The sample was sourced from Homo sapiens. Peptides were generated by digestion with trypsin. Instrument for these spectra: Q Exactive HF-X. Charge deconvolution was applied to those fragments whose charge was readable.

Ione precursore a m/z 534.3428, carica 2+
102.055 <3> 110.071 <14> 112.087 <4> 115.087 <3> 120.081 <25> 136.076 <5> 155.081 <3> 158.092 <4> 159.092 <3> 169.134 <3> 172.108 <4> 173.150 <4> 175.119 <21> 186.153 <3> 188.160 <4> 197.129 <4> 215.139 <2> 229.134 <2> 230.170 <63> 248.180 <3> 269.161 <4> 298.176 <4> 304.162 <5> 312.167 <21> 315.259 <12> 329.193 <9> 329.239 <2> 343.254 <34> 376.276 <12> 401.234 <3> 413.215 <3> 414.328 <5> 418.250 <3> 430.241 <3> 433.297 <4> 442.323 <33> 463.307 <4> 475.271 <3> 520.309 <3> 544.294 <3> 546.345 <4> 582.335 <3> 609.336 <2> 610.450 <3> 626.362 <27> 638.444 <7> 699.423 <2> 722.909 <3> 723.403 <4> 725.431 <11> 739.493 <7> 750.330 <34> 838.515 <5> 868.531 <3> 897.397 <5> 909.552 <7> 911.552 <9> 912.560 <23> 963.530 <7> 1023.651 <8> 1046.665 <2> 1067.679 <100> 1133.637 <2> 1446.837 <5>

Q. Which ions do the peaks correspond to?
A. 175.12 y1; 329.19 y3; 430.24 y4; 626.36 y6; 725.43 y7; 343.25 b1; 442.32 b2; 638.44 b4; 739.49 b5; 158.09 y1-NH3; 312.17 y3-NH3; 413.22 y4-NH3; 609.34 y6-NH3; 315.26 a1; 414.33 a2; 610.45 a4; 1067.68 precursor; 298.18 int(PVT); 112.09 imm R-NH3; 230.17 whole tag

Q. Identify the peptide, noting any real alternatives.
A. [+229.1629]-LVPVTPGR
Certainty: 95%

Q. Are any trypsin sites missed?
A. The peptide contains none.

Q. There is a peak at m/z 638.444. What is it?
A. The signal at m/z 638.444 is annotated b4: the first 4 residues (LVPV), charge 1+.